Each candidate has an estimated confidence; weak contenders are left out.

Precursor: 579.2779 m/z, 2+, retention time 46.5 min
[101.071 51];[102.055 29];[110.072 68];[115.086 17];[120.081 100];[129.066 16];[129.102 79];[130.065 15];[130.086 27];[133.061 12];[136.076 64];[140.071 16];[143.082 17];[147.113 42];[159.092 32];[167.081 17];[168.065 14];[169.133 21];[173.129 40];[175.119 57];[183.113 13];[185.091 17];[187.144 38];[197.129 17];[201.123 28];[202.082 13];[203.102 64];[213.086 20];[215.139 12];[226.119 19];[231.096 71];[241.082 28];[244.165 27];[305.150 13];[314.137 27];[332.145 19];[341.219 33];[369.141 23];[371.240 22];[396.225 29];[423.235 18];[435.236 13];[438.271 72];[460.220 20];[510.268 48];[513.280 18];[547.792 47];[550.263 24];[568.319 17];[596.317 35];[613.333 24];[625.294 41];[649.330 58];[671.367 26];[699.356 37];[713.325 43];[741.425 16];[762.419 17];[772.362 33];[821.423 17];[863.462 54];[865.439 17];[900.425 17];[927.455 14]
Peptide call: TETIYDIM[+15.9949]R (very strong, 99%)
Modifications: oxidation on M8; Molecular formula: C49H80N12O18S; Calculated mass: 1156.5434 Da; Explained intensity: 28%; From protein: Protein piwi (piwi, Q9VKM1); Protein positions: 261-269; Order not fixed by the main ion series: T1-E2, I7-M8
Fragment ions: {"102.055": "immonium E", "136.076": "immonium Y", "175.119": "y1", "203.102": "a2", "213.086": "b2-18", "231.096": "b2", "332.145": "b3", "371.240": "y3-64", "435.236": "y3", "550.263": "y4", "649.330": "y5-64", "713.325": "y5", "863.462": "y7-64", "927.455": "y7"}

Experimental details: organism=Drosophila melanogaster. Proteins were digested with trypsin. Note that the data were acquired on Q Exactive with HCD fragmentation.